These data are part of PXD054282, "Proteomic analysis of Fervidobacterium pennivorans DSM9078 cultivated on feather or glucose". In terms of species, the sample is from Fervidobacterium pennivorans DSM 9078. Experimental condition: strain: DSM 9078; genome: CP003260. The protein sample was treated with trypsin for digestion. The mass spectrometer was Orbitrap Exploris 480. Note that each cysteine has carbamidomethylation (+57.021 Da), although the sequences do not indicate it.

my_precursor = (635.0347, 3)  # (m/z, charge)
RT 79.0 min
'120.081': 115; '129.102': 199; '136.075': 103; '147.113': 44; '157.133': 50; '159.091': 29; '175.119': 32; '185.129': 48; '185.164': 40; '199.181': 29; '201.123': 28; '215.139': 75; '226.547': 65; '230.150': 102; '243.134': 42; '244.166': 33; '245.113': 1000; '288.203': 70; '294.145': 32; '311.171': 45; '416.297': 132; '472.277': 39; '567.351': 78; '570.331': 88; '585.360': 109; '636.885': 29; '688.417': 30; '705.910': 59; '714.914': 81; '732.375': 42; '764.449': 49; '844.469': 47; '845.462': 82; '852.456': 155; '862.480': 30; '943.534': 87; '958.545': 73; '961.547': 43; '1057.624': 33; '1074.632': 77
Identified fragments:
m/z 215.139: a(2)
m/z 230.150: internal TK
m/z 243.134: b(2)
m/z 245.113: y(2)
m/z 472.277: b(4)
m/z 567.351: b(5)-H2O
m/z 585.360: b(5)
m/z 636.885: b(12)++
m/z 714.914: b(14)-H2O++
m/z 764.449: b(15)-H2O++
Matches:
1. ELTKIPLVLHGASSVLPE (prob. 0.85)
2. something else (prob. 0.15)
Elemental formula: C87H147N21O26; Precursor mass error: -0.2 ppm; Cleavages seen: 5 of 17; Protein's organism: Fervidobacterium pennivorans; Peptide ends: one end was not made by the enzyme; Stretches of unproven order: E1-L2, T3-K4, P6-A12, S13-L16, P17-E18